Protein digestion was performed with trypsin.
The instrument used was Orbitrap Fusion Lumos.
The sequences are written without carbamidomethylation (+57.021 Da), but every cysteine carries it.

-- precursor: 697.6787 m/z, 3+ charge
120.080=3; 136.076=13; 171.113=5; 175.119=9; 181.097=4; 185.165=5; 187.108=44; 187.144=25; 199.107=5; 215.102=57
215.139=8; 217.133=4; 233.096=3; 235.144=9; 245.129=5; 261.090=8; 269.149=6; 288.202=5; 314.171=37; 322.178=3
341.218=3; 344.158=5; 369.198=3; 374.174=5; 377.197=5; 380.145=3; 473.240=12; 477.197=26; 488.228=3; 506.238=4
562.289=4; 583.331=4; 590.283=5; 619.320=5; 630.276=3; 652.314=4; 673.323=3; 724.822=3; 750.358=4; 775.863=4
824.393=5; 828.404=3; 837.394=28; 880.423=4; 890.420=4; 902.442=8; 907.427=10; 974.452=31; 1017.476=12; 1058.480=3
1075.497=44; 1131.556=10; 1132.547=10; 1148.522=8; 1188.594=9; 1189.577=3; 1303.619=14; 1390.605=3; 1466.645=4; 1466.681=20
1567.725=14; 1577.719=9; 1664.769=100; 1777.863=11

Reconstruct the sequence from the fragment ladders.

Charge 3+ and m/z 697.6787 put the neutral mass of the precursor at 2090.014 Da.

The y series goes from the C-terminus, and its starting value is water plus a proton (19.018):
y1 175.119: +156.101 = R
y3 377.197: +202.078 = tentatively A + M, or D + S, or T + T, order unknown
y4 506.238: +129.041 = E
y5 619.320: +113.082 = L/I
y6 750.358: +131.038 = M
y7 837.394: +87.036 = S
y8 974.452: +137.058 = H
y9 1075.497: +101.045 = T
y10 1188.594: +113.097 = L/I
y11 1303.619: +115.025 = D
y12 1466.681: +163.062 = Y
y13 1567.725: +101.044 = T
y14 1664.769: +97.044 = P
y15 1777.863: +113.094 = L/I
From the final y ion to the full peptide (MH+): 313.16 = an unread stretch

b ladder, read from the N-terminal end, beginning with a proton (1.007):
b2 215.102: +214.095 = tentatively D + V, order unknown
b3 314.171: +99.069 = V

Together the steps give <214.095>VLPTYDLTHSMLE<202.078>R, with each open stretch written as its mass. Mass does not tell L from I, so L stands for either.

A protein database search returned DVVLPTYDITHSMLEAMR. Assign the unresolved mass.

The gap of 214.095 is DV, calculated 214.095.
The gap of 202.078 is AM, calculated 202.078.
The peptide's calculated mass is 2090.018 Da.

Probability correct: 99%
Fragment annotation: 136.08 Y immonium, 171.11 int(PT-28), 175.12 y1, 181.10 int(PT-18), 187.11 a2, 187.14 int(IT-28), 199.11 int(PT), 215.10 b2, 215.14 int(IT), 314.17 b3, 374.17 int(MLE), 377.20 y3, 380.15 int(TYD), 477.20 int(PTYD), 488.23 y4-18, 506.24 y4, 590.28 int(PTYDI), 619.32 y5, 652.31 y11^2, 750.36 y6, 837.39 y7, 880.42 y15-18^2, 974.45 y8, 1058.48 y9-17, 1075.50 y9, 1188.59 y10, 1303.62 y11, 1466.68 y12, 1567.73 y13, 1664.77 y14, 1777.86 y15